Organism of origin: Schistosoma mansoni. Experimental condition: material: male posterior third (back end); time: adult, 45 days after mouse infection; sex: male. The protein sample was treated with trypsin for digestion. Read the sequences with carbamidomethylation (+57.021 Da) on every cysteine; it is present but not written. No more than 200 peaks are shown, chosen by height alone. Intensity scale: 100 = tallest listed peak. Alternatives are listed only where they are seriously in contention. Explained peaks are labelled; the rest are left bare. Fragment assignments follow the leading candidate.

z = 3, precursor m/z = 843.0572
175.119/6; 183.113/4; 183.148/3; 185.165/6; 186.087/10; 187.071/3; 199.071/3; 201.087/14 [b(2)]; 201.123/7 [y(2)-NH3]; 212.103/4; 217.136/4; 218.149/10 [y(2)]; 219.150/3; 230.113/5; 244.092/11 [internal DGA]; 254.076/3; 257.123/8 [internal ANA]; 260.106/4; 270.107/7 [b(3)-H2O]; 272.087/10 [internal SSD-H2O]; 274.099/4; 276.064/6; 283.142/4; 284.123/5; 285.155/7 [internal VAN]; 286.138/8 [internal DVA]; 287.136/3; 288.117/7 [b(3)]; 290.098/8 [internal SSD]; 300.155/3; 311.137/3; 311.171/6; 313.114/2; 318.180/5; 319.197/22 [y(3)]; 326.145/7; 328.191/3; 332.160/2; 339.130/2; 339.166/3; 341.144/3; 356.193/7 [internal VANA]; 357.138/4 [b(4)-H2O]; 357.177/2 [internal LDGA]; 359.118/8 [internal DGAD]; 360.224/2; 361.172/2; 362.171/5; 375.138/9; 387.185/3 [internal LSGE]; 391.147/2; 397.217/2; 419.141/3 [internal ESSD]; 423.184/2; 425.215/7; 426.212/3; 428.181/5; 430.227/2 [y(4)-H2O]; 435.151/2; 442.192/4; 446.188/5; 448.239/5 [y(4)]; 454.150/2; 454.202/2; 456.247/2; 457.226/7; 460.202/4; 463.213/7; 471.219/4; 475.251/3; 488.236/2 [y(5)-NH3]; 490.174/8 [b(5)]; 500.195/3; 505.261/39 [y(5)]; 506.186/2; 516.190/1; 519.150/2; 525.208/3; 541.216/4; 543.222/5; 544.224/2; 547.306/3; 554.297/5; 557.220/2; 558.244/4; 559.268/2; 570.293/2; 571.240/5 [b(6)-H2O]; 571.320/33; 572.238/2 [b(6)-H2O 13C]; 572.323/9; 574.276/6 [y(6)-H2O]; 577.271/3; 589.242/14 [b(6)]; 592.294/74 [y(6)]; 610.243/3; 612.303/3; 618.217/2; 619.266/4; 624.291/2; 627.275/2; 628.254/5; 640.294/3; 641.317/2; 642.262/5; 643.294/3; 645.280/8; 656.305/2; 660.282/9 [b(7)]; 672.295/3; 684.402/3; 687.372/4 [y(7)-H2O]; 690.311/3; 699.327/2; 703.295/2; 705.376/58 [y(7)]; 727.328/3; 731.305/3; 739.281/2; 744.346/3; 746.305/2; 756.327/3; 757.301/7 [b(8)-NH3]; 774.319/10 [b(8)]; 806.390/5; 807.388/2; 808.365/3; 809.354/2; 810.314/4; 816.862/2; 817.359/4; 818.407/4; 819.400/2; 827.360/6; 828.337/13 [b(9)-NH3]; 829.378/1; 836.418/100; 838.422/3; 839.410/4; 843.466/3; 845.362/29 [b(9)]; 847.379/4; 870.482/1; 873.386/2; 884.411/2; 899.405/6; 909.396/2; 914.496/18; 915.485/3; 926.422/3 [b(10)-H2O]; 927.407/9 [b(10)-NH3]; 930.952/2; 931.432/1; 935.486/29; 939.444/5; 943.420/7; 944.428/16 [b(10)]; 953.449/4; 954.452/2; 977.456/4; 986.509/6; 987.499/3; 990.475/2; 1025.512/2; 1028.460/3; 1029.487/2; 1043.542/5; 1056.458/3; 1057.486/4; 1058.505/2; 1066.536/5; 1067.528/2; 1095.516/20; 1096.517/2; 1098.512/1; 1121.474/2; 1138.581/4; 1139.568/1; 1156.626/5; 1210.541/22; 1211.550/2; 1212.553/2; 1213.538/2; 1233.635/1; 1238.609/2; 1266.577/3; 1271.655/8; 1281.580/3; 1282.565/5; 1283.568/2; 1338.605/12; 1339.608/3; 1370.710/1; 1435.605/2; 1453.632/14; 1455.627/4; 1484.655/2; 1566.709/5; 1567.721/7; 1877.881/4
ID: AESSDVANAVLDGADCVM[+15.9949]LSGETAK at M+1 0.90
PTMs: oxidation on M18; Formula: C101H168N28O43S2; Calculated monoisotopic mass: 2525.1261 Da; Backbone bonds with an ion: 14 of 24; Order not shown by the fragments: A1-E2, S4-D5, L11-M18, A24-K25